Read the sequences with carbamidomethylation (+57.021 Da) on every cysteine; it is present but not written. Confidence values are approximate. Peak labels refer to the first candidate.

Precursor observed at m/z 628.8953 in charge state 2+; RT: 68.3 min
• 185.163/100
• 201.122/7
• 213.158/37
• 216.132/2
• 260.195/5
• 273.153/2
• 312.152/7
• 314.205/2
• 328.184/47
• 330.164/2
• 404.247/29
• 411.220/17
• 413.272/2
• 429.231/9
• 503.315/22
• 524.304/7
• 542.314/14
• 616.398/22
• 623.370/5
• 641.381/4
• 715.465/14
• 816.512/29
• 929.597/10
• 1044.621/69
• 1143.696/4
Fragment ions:
  185.16 a2
  1044.62 y10
  328.18 b3
  213.16 b2
  404.25 y4
  816.51 y8
  616.40 y6
  503.32 y5
  542.31 b5
  715.47 y7
  929.60 y9
  429.23 int VDLT
  312.15 int DLT-H2O
  201.12 int TV
  524.30 b5-H2O
  260.20 y2
  623.37 b6-H2O
  641.38 b6
  1143.70 y11
  413.27 int TVLV
  216.13 int SK
  314.21 int LTV
  330.16 int DLT
  273.15 int GSK
Ranked matches: {"LVDLTVLVGSKL": 0.99}
Modified residues: none
Formula: C58H105N13O17
Explained intensity: 96%
Backbone bonds with an ion: 9 of 11
Order not fixed by the main ion series: G9-S10, K11-L12

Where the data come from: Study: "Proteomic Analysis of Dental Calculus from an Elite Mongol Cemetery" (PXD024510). The sample: organism: Homo sapiens; material: dental calculus (archaeological); extract: SP3 protein extraction, trypsin digest. Proteins were cut into peptides with trypsin. Instrument used: Q Exactive.